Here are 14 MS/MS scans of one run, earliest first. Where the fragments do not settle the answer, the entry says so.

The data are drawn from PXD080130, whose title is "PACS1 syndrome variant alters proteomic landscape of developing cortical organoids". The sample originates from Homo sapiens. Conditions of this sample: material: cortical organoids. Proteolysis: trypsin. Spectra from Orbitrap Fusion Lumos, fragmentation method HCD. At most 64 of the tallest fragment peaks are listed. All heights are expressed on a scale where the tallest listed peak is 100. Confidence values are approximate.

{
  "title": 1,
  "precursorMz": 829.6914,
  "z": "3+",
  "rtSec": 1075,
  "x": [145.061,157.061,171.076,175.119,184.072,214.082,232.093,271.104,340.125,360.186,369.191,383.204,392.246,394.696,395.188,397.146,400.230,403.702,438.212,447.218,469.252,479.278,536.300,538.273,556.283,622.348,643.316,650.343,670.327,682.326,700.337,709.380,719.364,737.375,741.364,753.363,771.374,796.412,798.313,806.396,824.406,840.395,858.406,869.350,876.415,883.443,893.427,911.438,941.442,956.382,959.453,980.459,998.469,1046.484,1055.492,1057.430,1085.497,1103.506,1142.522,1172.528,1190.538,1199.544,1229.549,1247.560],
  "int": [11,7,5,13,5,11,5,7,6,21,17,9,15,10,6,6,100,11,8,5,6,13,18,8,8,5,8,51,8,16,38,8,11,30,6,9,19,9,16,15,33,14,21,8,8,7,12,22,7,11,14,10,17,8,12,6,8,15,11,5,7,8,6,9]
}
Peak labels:
175.119: y(1) +R
400.230: y(4) +PGA
798.313: y(8)
869.350: y(9) +A
956.382: y(10) +S
1057.430: y(11) +T
392.246: b(1) +(tmtpro)-S
479.278: b(2) +S
536.300: b(3) +G
650.343: b(4) +N
737.375: b(5) +S
824.406: b(6) +S
911.438: b(7) +S
998.469: b(8) +S
1055.492: b(9) +G
1142.522: b(10) +S
1199.544: b(11) +G
383.204: y(4)-NH3
469.252: y(5)-H3PO4
556.283: y(6)-H3PO4
643.316: y(7)-H3PO4
700.337: y(8)-H3PO4
771.374: y(9)-H3PO4
858.406: y(10)-H3PO4
959.453: y(11)-H3PO4
1046.484: y(12)-H3PO4
1103.506: y(13)-H3PO4
1190.538: y(14)-H3PO4
1247.560: y(15)-H3PO4
719.364: b(5)-H2O
806.396: b(6)-H2O
893.427: b(7)-H2O
980.459: b(8)-H2O
622.348: a(4)
709.380: a(5)
796.412: a(6)
883.443: a(7)
145.061: int. SG
214.082: int. SSG-H2O
232.093: int. SSG
Leading candidate: (tmtpro)-SSGNSSSSGSGSGSTSAGSSS(ph)PGAR
Confidence: fairly confident, 95%
Alternative assignments: none
Modifications: a TMTpro tag on the N-terminus and phosphorylation on S21; Mass error: +1.8 ppm; Intensity explained: 76%; Cleavages seen: 17 of 24

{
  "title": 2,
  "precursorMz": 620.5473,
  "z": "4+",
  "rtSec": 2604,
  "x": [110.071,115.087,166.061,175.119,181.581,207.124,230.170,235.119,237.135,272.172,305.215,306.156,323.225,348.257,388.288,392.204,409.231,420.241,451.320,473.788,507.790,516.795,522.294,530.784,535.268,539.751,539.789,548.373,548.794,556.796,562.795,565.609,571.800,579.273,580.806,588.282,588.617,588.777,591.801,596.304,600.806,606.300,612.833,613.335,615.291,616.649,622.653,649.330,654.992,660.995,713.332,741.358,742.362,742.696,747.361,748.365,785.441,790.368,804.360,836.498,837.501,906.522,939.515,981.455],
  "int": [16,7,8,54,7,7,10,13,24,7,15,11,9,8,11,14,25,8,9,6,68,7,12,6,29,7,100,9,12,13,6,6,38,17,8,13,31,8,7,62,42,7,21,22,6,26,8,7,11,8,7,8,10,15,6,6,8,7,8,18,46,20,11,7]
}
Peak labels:
175.119: y(1) +R
409.231: y(3) +PH
615.291: y(15)+++
420.241: b(1) +(tmtpro)-D
535.268: b(2) +D
579.273: b(7)++
392.204: y(3)-NH3
785.441: y(7)-H3PO4
939.515: y(9)-H3PO4
612.833: y(11)-H3PO4++
713.332: b(9)-NH3++
790.368: b(11)-NH3++
110.071: immonium H
305.215: intact tag
613.335: y(11)-H3PO4++ 13C
Leading candidate: (tmtpro)-DDTSRYDERPGPS(ph)PLPHR
Confidence: confident, 99%
Alternative assignments: none
Modifications: a TMTpro tag on the N-terminus and phosphorylation on S13; Mass error: -0.5 ppm; Intensity explained: 24%; Cleavages seen: 6 of 17

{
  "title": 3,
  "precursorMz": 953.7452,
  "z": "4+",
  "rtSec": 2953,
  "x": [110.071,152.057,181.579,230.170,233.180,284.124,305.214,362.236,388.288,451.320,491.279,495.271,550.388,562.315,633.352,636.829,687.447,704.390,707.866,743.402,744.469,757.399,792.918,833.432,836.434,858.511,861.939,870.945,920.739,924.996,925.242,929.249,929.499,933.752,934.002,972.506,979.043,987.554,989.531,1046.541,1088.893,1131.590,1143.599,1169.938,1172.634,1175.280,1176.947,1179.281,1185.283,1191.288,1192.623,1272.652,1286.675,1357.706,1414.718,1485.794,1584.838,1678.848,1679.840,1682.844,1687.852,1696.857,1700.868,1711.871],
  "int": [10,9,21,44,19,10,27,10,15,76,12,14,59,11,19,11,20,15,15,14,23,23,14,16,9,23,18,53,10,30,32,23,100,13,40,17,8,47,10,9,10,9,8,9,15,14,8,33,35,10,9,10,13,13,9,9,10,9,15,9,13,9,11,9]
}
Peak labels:
451.320: y(1) +K(tmtpro)
550.388: y(2) +V
687.447: y(3) +H
744.469: y(4) +G
858.511: y(5) +N
987.554: y(6) +E
1172.634: y(8) +GQ
1286.675: y(9) +N
1357.706: y(10) +A
362.236: b(1) +(tmtpro)-G
491.279: b(2) +E
562.315: b(3) +A
633.352: b(4) +A
704.390: b(5) +A
833.432: b(6) +E
989.531: b(7) +R
495.271: b(7)++
1143.599: b(9) +PG
1272.652: b(10) +E
636.829: b(10)++
1414.718: b(12) +AA
707.866: b(12)++
757.399: b(13)++ +V
1584.838: b(14) +A
792.918: b(14)++
836.434: b(15)++ +S
979.043: y(13)-NH3++
972.506: b(7)-NH3
870.945: b(16)-H3PO4++
929.249: precursor-H3PO4++++
284.124: int. PGE
110.071: immonium H
305.214: intact tag
Leading candidate: (tmtpro)-GEAAAERPGEAAVASS(ph)PSK(tmtpro)ANGQENGHVK(tmtpro)
Confidence: fairly confident, 95%
Alternative assignments: none
Modifications: a TMTpro tag on the N-terminus, phosphorylation on S16, a TMTpro tag on K19 and a TMTpro tag on K29; Mass error: +1.2 ppm; Intensity explained: 52%; Cleavages seen: 22 of 28

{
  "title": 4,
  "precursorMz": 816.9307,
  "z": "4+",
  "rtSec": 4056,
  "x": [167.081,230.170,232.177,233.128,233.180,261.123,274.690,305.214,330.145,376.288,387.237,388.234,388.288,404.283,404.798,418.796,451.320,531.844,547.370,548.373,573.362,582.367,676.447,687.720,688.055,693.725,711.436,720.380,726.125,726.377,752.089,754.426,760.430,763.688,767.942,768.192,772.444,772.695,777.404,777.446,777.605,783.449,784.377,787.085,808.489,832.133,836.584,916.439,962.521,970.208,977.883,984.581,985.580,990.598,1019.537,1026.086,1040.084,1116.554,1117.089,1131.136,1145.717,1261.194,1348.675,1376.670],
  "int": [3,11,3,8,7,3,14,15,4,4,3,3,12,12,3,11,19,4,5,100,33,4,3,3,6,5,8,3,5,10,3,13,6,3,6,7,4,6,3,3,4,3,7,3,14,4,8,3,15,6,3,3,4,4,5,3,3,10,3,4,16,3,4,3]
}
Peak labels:
451.320: y(1) +K(tmtpro)
548.373: y(2) +P
274.690: y(2)++
711.436: y(3) +Y
808.489: y(4) +P
404.283: b(1) +(tmtpro)-V
836.584: b(2) +K(tmtpro)
418.796: b(2)++
531.844: b(4)++ +PE
726.377: b(14)+++
990.598: y(6)-H3PO4
962.521: y(15)-H3PO4++
1145.717: b(5)-H3PO4
573.362: b(5)-H3PO4++
1040.084: b(14)-H3PO4++
376.288: a(1)
233.128: int. PY-CO
261.123: int. PY
305.214: intact tag
Leading candidate: (tmtpro)-VK(tmtpro)PET(ph)PPRQSHSGSIS(ph)PYPK(tmtpro)
Confidence: leaning, 75%
Alternative assignments: none

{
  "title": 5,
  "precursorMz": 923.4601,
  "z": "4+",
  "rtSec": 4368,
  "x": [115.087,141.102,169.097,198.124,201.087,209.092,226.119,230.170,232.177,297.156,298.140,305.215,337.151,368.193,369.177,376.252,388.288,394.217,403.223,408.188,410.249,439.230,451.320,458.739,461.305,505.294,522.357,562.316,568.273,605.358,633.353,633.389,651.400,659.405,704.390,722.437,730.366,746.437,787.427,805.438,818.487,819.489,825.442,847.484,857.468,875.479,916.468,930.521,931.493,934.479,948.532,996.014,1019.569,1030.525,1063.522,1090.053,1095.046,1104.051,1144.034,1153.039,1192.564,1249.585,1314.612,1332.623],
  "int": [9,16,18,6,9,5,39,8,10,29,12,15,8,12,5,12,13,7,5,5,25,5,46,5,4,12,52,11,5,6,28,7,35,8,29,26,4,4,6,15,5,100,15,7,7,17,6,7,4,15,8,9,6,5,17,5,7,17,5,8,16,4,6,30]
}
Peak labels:
451.320: y(1) +K(tmtpro)
522.357: y(2) +A
651.400: y(3) +E
722.437: y(4) +A
819.489: y(5) +P
410.249: y(5)++
948.532: y(6) +E
1019.569: y(7) +A
376.252: b(1) +(tmtpro)-A
505.294: b(2) +E
562.316: b(3) +G
633.353: b(4) +A
704.390: b(5) +A
805.438: b(6) +T
934.479: b(7) +E
1063.522: b(8) +E
1192.564: b(9) +E
1249.585: b(10) +G
1153.039: b(16)++
633.389: y(3)-H2O
930.521: y(6)-H2O
787.427: b(6)-H2O
916.468: b(7)-H2O
1332.623: b(11)-H3PO4
996.014: b(14)-H3PO4++
1104.051: b(16)-H3PO4++
1144.034: b(16)-H2O++
605.358: a(4)
141.102: int. PA-CO
169.097: int. PA
198.124: int. PQ-CO
201.087: int. AE
226.119: int. PQ
297.156: int. PQA
298.140: int. AEP
368.193: int. PQAA
369.177: int. AAEP
439.230: int. PQAAA
568.273: int. PQAAAE
659.405: int. PK(tmtpro)E
746.437: int. PK(tmtpro)ES
875.479: int. PK(tmtpro)ESE
305.215: intact tag
Leading candidate: (tmtpro)-AEGAATEEEGT(ph)PK(tmtpro)ESEPQAAAEPAEAK(tmtpro)
Confidence: confident, 98%
Alternative assignments: none
Modifications: a TMTpro tag on the N-terminus, phosphorylation on T11, a TMTpro tag on K13 and a TMTpro tag on K27; Mass error: -0.5 ppm; Intensity explained: 84%; Cleavages seen: 18 of 26

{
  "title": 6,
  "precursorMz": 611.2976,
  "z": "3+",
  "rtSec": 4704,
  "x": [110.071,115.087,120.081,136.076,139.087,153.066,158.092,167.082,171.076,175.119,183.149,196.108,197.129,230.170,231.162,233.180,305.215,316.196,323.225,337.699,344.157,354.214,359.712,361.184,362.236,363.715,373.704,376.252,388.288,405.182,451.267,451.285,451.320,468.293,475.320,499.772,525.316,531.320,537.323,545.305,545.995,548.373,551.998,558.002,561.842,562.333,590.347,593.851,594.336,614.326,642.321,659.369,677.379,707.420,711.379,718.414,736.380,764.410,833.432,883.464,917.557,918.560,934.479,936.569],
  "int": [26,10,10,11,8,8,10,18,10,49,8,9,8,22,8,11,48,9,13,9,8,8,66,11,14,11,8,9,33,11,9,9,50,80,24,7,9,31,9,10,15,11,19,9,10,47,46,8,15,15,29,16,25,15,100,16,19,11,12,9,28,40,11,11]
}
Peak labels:
175.119: y(1) +R
361.184: y(3) +GE
545.305: y(5) +AL
405.182: y(7)++ +PS(ph)
362.236: b(1) +(tmtpro)-G
475.320: b(2) +L
590.347: b(3) +D
677.379: b(4) +S
764.410: b(5) +S
158.092: y(1)-NH3
344.157: y(3)-NH3
614.326: y(6)-H3PO4
711.379: y(7)-H3PO4
883.464: y(9)-H3PO4
659.369: b(4)-H2O
833.432: b(6)-H2O
934.479: b(7)-H2O
305.215: intact tag
Leading candidate: (tmtpro)-GLDSSSTAPS(ph)ALGER
Confidence: confident, 99%
Alternative assignments: none
Modifications: a TMTpro tag on the N-terminus and phosphorylation on S10; Mass error: +1.3 ppm; Intensity explained: 34%; Cleavages seen: 9 of 14

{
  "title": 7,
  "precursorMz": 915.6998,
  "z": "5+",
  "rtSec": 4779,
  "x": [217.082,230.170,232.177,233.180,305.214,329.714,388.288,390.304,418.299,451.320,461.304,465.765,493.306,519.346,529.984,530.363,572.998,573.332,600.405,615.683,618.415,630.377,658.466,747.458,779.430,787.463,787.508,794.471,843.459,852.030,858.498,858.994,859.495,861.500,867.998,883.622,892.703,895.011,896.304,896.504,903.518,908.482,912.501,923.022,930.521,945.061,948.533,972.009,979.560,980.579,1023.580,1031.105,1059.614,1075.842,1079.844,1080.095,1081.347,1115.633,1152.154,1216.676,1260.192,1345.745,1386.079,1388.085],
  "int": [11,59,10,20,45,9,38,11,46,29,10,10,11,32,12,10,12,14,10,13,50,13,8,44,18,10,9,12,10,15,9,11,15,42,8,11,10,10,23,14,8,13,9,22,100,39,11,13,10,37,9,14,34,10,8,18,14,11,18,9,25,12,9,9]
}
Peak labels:
451.320: y(1) +K(tmtpro)
1080.095: b(16)++
305.214: intact tag
Leading candidate: (tmtpro)-M(ox)PDRPRLGLRSLDAYPILNQAQALENHTEVQFQK(tmtpro) via the M+1 peak
Confidence: tentative, 60%
Alternative assignments: none

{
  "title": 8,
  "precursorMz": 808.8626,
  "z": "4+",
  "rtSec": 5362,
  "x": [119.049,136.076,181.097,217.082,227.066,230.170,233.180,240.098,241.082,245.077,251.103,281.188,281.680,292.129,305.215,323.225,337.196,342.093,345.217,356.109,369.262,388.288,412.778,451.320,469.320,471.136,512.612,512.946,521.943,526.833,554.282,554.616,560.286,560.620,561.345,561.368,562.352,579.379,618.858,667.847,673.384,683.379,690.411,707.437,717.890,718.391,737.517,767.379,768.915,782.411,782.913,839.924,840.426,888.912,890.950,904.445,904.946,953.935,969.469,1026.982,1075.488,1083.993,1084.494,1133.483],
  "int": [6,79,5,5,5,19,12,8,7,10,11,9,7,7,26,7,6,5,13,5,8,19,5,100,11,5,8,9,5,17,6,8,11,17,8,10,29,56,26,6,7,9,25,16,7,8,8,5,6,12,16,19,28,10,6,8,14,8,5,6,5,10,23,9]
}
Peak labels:
451.320: y(1) +K(tmtpro)
579.379: y(2) +Q
707.437: y(3) +Q
737.517: b(1) +(tmtpro)-K(tmtpro)
369.262: b(1)++
412.778: b(2)++ +S
469.320: b(3)++ +L
526.833: b(4)++ +D
667.847: b(6)++ +S(ph)D
561.368: y(2)-H2O
562.352: y(2)-NH3
281.680: y(2)-NH3++
690.411: y(3)-NH3
561.345: b(5)-H3PO4++
618.858: b(6)-H3PO4++
683.379: b(7)-H3PO4++
888.912: b(10)-H3PO4++
217.082: int. DE-CO
227.066: int. DE-H2O
245.077: int. DE
292.129: int. YQ
136.076: immonium Y
305.215: intact tag
Leading candidate: (tmtpro)-K(tmtpro)SLDS(ph)DES(ph)EDEEDDYQQK(tmtpro)
Confidence: fairly confident, 90%
Alternative assignments: (tmtpro)-K(tmtpro)SLDS(ph)DESEDEEDDY(ph)QQK(tmtpro) (doubtful, 10%)
Modifications: a TMTpro tag on the N-terminus, a TMTpro tag on K1, phosphorylation on S5, phosphorylation on S8 and a TMTpro tag on K18; Mass error: +0.3 ppm; Intensity explained: 54%; Cleavages seen: 8 of 17

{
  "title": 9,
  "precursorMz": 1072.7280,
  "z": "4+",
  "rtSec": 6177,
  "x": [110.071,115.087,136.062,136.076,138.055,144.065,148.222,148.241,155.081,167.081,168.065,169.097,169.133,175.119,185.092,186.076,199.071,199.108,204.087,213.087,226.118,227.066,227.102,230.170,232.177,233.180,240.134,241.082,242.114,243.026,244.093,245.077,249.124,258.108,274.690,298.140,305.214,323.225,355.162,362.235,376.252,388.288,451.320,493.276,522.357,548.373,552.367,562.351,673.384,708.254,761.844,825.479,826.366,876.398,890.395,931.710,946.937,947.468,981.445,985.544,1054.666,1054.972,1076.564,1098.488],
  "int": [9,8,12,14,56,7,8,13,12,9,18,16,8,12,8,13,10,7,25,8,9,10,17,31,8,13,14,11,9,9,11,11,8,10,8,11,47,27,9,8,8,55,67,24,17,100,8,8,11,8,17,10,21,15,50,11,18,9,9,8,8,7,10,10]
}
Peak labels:
451.320: y(1) +K(tmtpro)
548.373: y(2) +P
274.690: y(2)++
825.479: y(4) +YN
761.844: b(10)++
826.366: b(11)++ +E
890.395: b(12)++ +Q
946.937: b(13)++ +I
1054.972: b(15)++ +SE
1098.488: b(16)++ +S
981.445: b(14)-H2O++
136.076: immonium Y
305.214: intact tag
Leading candidate: (tmtpro)-TGEEREEEEEEQISESES(ph)EDEENEIIYNPK(tmtpro)
Confidence: tentative, 55%
Alternative assignments: (tmtpro)-TGEEREEEEEEQISESESEDEENEIIY(ph)NPK(tmtpro) (doubtful, 25%); (tmtpro)-TGEEREEEEEEQISES(ph)ESEDEENEIIYNPK(tmtpro) (doubtful, 10%)

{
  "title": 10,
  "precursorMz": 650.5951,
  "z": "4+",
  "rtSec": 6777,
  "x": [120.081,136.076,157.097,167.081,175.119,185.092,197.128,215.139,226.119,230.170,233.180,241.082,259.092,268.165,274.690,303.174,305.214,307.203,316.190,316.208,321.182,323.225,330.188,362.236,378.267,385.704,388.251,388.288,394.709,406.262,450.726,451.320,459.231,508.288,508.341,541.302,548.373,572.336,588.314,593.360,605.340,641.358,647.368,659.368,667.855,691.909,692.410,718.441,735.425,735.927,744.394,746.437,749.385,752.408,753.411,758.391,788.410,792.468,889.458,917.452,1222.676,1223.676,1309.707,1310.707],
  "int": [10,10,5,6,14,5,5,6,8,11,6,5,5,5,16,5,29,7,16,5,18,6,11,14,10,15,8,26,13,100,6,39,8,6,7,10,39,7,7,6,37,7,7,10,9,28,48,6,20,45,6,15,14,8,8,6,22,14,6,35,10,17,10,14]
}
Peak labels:
451.320: y(1) +K(tmtpro)
548.373: y(2) +P
274.690: y(2)++
647.368: b(3) +(tmtpro)-LDN
746.437: b(4) +V
541.302: b(7)++ +PHT
667.855: b(10)-H3PO4++
749.385: b(11)-H3PO4++
718.441: a(4)
136.076: immonium Y
305.214: intact tag
Leading candidate: (tmtpro)-LDNVPHTPS(ph)SYIETLPK(tmtpro)
Confidence: doubtful, 35%
Alternative assignments: (tmtpro)-LDNVPHT(ph)PSSYIETLPK(tmtpro) (doubtful, 30%); (tmtpro)-LDNVPHTPSSYIET(ph)LPK(tmtpro) (doubtful, 15%); (tmtpro)-LDNVPHTPSS(ph)YIETLPK(tmtpro) (doubtful, 5%)

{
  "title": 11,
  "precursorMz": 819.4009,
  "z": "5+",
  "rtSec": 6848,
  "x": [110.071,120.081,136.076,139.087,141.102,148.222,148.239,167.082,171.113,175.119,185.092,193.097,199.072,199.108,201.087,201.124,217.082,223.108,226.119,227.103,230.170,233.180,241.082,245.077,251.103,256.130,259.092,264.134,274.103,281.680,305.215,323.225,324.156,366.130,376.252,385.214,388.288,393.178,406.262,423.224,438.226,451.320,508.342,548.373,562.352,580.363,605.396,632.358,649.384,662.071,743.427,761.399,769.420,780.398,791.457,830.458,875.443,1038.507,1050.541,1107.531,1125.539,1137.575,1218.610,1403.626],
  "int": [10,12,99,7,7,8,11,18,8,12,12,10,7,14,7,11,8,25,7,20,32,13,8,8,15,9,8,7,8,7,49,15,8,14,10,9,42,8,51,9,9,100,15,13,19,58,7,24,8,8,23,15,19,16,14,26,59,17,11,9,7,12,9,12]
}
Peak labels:
451.320: y(1) +K(tmtpro)
580.363: y(2) +E
743.427: y(3) +Y
830.458: y(4) +S
1050.541: y(6) +GY
1137.575: y(7) +S
780.398: y(11)++
406.262: b(1) +(tmtpro)-T
632.358: b(3) +PE
761.399: b(4) +E
875.443: b(6) +GG
1038.507: b(7) +Y
1125.539: b(8) +S
1403.626: b(10) +YD
562.352: y(2)-H2O
281.680: y(2)-H2O++
1107.531: b(8)-H2O
199.072: int. SE-H2O
199.108: int. PE-CO
201.124: int. IS
217.082: int. SE
223.108: int. YS-CO
227.103: int. PE
241.082: int. EE-H2O
251.103: int. YS
259.092: int. EE
324.156: int. PPE
366.130: int. SYD
423.224: int. PPEV
649.384: int. SEK(tmtpro)
136.076: immonium Y
305.215: intact tag
Leading candidate: (tmtpro)-TPEEGGYSYDISEK(tmtpro)TTS(ph)PPEVSGYSYEK(tmtpro)
Confidence: tentative, 55%
Alternative assignments: (tmtpro)-TPEEGGYSYDIS(ph)EK(tmtpro)TTSPPEVSGYSYEK(tmtpro) (doubtful, 25%); (tmtpro)-TPEEGGYSYDISEK(tmtpro)T(ph)TSPPEVSGYSYEK(tmtpro) (doubtful, 15%); (tmtpro)-TPEEGGYSYDISEK(tmtpro)TT(ph)SPPEVSGYSYEK(tmtpro) (doubtful, 10%)

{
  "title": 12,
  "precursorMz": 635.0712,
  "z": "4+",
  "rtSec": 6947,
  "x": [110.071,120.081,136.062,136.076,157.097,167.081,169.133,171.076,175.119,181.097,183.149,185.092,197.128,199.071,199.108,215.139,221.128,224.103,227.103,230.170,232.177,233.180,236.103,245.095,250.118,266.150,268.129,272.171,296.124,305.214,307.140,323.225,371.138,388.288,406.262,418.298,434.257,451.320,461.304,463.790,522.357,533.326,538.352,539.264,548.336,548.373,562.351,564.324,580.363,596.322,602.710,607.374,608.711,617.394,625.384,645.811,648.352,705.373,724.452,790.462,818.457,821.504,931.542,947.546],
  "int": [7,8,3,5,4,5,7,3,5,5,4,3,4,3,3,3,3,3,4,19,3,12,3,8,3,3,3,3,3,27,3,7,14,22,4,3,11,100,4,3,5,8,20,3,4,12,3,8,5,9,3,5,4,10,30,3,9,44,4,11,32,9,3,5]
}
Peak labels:
451.320: y(1) +K(tmtpro)
538.352: y(2) +S
625.384: y(3) +S
724.452: y(4) +V
821.504: y(5) +P
434.257: b(1) +(tmtpro)-E
533.326: b(2) +V
648.352: b(3) +D
705.373: b(4) +G
818.457: b(5) +L
931.542: b(6) +L
607.374: y(3)-H2O
947.546: y(7)-H3PO4
596.322: y(9)-H3PO4++
406.262: a(1)
790.462: a(5)
169.133: int. PV-CO
197.128: int. PV
199.108: int. EP-CO
215.139: int. LT
227.103: int. EP
245.095: int. PM(ox)
305.214: intact tag
Leading candidate: (tmtpro)-EVDGLLTSEPM(ox)GS(ph)PVSSK(tmtpro)
Confidence: confident, 98%
Alternative assignments: none
Modifications: a TMTpro tag on the N-terminus, oxidation on M11, phosphorylation on S13 and a TMTpro tag on K18; Mass error: -2.8 ppm; Intensity explained: 61%; Cleavages seen: 11 of 17

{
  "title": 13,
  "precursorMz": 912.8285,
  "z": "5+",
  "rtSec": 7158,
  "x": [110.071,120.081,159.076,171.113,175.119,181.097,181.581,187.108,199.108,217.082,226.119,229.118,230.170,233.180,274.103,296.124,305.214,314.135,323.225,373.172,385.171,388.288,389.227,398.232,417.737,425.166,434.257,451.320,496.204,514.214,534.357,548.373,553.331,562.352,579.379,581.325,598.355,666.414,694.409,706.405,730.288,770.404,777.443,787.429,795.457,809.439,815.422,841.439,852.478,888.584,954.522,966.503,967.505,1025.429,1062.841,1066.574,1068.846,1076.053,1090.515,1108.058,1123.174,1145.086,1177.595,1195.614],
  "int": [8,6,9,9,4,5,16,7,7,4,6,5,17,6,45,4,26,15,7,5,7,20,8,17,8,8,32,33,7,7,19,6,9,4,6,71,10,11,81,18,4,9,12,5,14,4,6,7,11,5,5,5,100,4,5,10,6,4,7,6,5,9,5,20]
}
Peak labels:
451.320: y(1) +K(tmtpro)
598.355: y(2) +M(ox)
770.404: y(4) +GD
841.439: y(5) +A
954.522: y(6) +L
434.257: b(1) +(tmtpro)-E
581.325: b(2) +F
694.409: b(3) +I
795.457: b(4) +T
852.478: b(5) +G
967.505: b(6) +D
1066.574: b(7) +V
1195.614: b(8) +E
534.357: y(2)-CH4SO
706.405: y(4)-CH4SO
1108.058: y(14)-H3PO4++
777.443: b(4)-H2O
1177.595: b(8)-H2O
553.331: a(2)
666.414: a(3)
159.076: int. TG
171.113: int. PT-CO
181.097: int. PT-H2O
199.108: int. PT
217.082: int. TD
229.118: int. VE
274.103: int. TGD
296.124: int. PTD-H2O
314.135: int. PTD
373.172: int. TGDV
385.171: int. PTDA
514.214: int. PTDAE
562.352: int. EK(tmtpro)
110.071: immonium H
120.081: immonium F
305.214: intact tag
Leading candidate: (tmtpro)-EFITGDVEPTDAESEWHS(ph)ENEEEEK(tmtpro)LAGDM(ox)K(tmtpro)
Confidence: leaning, 65%
Alternative assignments: (tmtpro)-EFITGDVEPTDAES(ph)EWHSENEEEEK(tmtpro)LAGDM(ox)K(tmtpro) (doubtful, 15%); (tmtpro)-EFITGDVEPT(ph)DAESEWHSENEEEEK(tmtpro)LAGDM(ox)K(tmtpro) (doubtful, 10%)

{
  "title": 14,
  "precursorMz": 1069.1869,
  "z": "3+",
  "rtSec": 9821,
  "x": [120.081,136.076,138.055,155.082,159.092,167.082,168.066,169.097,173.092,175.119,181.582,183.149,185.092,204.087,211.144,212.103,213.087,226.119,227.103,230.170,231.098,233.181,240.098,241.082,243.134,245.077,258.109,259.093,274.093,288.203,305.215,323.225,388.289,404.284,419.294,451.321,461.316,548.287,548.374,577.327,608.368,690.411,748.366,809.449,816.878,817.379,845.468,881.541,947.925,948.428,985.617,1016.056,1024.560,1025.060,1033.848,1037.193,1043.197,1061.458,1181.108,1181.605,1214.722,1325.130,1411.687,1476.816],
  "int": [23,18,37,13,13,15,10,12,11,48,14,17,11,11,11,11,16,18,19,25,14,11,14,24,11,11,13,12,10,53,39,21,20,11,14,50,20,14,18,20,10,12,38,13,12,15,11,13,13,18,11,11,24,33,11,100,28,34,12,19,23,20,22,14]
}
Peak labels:
175.119: y(1) +R
288.203: y(2) +L
548.287: y(4) +ME
748.366: y(6) +AE
461.316: b(1) +(tmtpro)-R
1214.722: b(8)
1476.816: b(10) +FD
1061.458: y(9)-H3PO4
985.617: b(6)-NH3
120.081: immonium F
159.092: immonium W
305.215: intact tag
Leading candidate: (tmtpro)-RPLFLAPDFDRWLDES(ph)DAEMELR
Confidence: fairly confident, 90%
Alternative assignments: none
Modifications: a TMTpro tag on the N-terminus and phosphorylation on S16; Mass error: +3.5 ppm; Intensity explained: 26%; Cleavages seen: 7 of 22